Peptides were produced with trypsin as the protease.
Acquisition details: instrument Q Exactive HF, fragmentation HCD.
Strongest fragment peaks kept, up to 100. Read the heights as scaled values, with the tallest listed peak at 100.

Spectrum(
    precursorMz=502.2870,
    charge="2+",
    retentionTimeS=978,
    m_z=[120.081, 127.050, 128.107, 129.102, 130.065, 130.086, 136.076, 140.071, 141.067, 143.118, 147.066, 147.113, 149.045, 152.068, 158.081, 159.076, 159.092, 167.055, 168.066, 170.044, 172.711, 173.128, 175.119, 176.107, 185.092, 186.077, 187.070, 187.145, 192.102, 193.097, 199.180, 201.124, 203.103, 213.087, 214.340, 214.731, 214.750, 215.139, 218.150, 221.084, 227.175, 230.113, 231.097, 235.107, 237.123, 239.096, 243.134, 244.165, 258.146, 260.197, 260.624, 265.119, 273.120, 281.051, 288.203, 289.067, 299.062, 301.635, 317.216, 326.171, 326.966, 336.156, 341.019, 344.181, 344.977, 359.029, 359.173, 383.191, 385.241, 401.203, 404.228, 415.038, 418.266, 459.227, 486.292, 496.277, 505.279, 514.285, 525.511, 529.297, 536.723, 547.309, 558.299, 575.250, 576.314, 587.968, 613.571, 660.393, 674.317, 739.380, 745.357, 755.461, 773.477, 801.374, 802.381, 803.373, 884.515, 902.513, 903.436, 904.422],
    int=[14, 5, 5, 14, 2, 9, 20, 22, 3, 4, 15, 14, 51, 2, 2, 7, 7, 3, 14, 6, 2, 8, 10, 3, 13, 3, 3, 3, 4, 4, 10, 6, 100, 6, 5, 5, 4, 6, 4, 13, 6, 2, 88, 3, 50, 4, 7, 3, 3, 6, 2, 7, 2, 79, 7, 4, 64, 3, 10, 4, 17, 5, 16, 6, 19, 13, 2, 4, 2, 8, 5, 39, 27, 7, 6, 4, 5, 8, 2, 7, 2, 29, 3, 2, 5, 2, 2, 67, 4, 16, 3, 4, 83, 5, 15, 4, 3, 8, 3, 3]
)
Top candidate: TEILETGIK
Probability correct: 0.99
Formula: C44H78N10O16; Theoretical neutral mass: 1002.5597 Da; Precursor mass error: -0.3 ppm; Explained intensity: 40%; Stretches of unproven order: none
Peak identities:
129.102  y1-H2O
130.086  y1-NH3
147.113  y1
201.124  y4-NH3 2+
203.103  a2
213.087  b2-H2O
231.097  b2
260.197  y2
317.216  y3
326.171  b3-H2O
344.181  b3
401.203  LETG internal
418.266  y4
529.297  y5-H2O
547.309  y5
660.393  y6
755.461  y7-H2O
773.477  y7
884.515  y8-H2O
902.513  y8